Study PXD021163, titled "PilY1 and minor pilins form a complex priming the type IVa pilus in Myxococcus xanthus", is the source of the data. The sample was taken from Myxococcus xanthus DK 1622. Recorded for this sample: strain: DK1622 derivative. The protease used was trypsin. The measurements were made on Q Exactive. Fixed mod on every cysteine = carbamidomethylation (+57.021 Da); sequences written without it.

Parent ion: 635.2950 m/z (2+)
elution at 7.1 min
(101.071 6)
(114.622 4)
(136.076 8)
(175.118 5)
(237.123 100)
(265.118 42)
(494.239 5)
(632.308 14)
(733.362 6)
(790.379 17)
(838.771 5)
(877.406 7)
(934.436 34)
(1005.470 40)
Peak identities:
y1	175.118
y7	632.308
y8	733.362
y9	790.379
y10	877.406
y11	934.436
y12	1005.470
b2	265.118
y12-H2O^2	494.239
a2	237.123
Imm-Y	136.076
Proposed sequence: TYAGSGTGTGAGNR
Match probability: 99%
Next best: none
Cleavages seen: 7 of 13 | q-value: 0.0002 | Taxon: Myxococcus xanthus